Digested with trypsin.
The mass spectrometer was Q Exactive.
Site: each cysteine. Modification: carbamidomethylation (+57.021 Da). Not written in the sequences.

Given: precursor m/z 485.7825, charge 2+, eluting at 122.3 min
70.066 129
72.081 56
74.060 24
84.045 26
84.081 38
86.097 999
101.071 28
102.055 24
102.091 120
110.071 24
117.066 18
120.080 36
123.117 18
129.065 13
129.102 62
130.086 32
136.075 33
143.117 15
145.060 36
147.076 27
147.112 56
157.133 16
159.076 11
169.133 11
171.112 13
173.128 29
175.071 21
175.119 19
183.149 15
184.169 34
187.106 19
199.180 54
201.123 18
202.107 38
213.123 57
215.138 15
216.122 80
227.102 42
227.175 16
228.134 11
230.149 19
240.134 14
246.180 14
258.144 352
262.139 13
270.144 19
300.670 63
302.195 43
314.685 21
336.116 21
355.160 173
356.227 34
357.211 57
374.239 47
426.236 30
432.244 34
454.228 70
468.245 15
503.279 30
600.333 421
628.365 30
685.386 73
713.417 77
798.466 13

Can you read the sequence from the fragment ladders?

Taking the precursor at m/z 485.7825 with its charge of 2+, we get a neutral mass of 969.550 Da.

y series, reading in from the C-terminus, initial value water plus a proton (19.018):
y1 147.112: +128.094 = K
y2 246.180: +99.068 = V
y3 374.239: +128.059 = Q
y4 503.279: +129.040 = E
y5 600.333: +97.054 = P
y6 713.417: +113.084 = L/I
What remains between the final y ion and the whole peptide (MH+)? 257.14 = possibly E + K, or R + T (order not shown)

b-ion ladder, read starting at the N-terminus, from a single proton (1.007):
b2 145.060: +144.053 = possibly G + S (order not shown)
b3 258.144: +113.084 = L/I

That gives (144.053 Da)LLPEQVK; these steps do not settle the rest. Leu and Ile weigh the same, so both are written L.

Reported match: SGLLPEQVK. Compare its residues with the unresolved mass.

SG weighs 144.053, for the gap of 144.053.
Its calculated mass is 969.549 Da, and the precursor gives 969.550.

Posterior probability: 99%
Matched peaks: 70.066 -> imm P | 72.081 -> imm V | 84.045 -> imm E-18 | 84.081 -> imm K-17 | 86.097 -> imm L/I | 101.071 -> imm Q | 102.055 -> imm E | 117.066 -> a2 | 129.102 -> y1-18 | 130.086 -> y1-17 | 143.117 -> internal-GL-28 | 145.060 -> b2 | 147.112 -> y1 | 171.112 -> internal-GL | 199.180 -> internal-LL-28 | 227.102 -> internal-PE | 227.175 -> internal-LL | 228.134 -> internal-QV | 230.149 -> a3 | 240.134 -> b3-18 | 246.180 -> y2 | 258.144 -> b3 | 300.670 -> y5^2 | 355.160 -> internal-PEQ | 356.227 -> y3-18 | 357.211 -> y6^2 | 374.239 -> y3 | 454.228 -> internal-PEQV | 468.245 -> internal-LPEQ | 503.279 -> y4 | 600.333 -> y5 | 713.417 -> y6